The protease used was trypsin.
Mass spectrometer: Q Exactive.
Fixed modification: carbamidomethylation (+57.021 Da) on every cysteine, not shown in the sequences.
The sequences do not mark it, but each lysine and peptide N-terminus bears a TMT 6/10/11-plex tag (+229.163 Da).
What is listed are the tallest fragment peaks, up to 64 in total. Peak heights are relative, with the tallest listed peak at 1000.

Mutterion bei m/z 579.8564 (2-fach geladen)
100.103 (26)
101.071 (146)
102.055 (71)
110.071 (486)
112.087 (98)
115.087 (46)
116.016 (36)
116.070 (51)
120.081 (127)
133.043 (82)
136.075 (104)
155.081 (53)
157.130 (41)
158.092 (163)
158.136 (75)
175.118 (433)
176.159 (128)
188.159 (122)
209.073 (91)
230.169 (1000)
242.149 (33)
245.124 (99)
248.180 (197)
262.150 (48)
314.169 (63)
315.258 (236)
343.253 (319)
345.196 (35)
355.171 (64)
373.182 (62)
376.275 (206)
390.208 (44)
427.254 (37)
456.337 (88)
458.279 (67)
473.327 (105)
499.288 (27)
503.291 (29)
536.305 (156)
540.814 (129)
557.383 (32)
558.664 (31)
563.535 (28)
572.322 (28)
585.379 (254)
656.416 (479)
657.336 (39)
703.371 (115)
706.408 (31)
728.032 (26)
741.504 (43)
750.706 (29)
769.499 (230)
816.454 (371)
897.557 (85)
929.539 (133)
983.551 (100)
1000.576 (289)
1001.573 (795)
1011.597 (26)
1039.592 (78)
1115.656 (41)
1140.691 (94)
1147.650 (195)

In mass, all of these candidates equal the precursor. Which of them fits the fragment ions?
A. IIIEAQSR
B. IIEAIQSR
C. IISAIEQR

Pick B, IIEAIQSR.

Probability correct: 99%
Peak identities: 175.118 = y1; 262.150 = y2; 390.208 = y3; 503.291 = y4; 703.371 = y6; 816.454 = y7; 343.253 = b1; 456.337 = b2; 585.379 = b3; 656.416 = b4; 769.499 = b5; 897.557 = b6; 158.092 = y1-17; 245.124 = y2-17; 373.182 = y3-17; 315.258 = a1; 557.383 = a3; 741.504 = a5; 314.169 = int(IEA); 427.254 = int(IEAI); 101.071 = Imm-Q; 102.055 = Imm-E; 112.087 = Imm-R-17; 230.169 = intact tag